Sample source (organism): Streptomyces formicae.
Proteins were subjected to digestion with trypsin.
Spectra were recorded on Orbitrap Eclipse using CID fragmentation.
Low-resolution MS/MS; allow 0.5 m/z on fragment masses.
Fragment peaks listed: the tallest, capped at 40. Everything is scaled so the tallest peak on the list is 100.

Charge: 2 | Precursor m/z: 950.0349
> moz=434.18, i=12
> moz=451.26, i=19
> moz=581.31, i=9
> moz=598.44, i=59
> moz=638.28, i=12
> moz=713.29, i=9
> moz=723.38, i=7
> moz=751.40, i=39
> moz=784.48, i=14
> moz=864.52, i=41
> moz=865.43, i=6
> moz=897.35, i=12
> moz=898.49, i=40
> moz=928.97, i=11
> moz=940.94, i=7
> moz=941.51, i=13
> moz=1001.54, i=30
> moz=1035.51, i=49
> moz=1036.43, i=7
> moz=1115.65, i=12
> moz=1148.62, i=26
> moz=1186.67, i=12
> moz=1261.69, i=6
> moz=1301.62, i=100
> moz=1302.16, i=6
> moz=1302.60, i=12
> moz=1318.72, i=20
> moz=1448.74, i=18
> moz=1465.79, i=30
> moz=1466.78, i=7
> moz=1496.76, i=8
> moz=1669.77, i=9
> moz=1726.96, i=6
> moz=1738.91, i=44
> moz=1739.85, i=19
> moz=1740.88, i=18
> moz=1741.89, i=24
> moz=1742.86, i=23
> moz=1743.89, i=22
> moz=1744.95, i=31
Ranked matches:
  (+304.21)-EFGLLHNADFK(+304.21) (secure)
Molecular formula: C76[13C]14H137N17[15N]4O23 | Precursor mass error: +0.3 ppm | Intensity explained: 70% | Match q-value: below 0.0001 | From protein: cAMP-binding proteins-catabolite gene activator and regulatory subunit of cAMP-dependent protein kinase (KY5_0683, A0A291Q1T7) | Protein's organism: Streptomyces formicae
Marked peaks: 434.18 [b1+], 451.26 [y1+], 581.31 [b2+], 598.44 [y2+], 638.28 [b3+], 713.29 [y3+], 723.38 [a4+], 751.40 [b4+], 784.48 [y4+], 864.52 [b5+], 865.43 [b5+ M+1], 898.49 [y5+], 940.94 [parent-H2O++], 1001.54 [b6+], 1035.51 [y6+], 1036.43 [y6+ M+1], 1115.65 [b7+], 1148.62 [y7+], 1186.67 [b8+], 1261.69 [y8+], 1301.62 [b9+], 1318.72 [y9+], 1448.74 [b10+], 1465.79 [y10+], 1466.78 [y10+ M+1]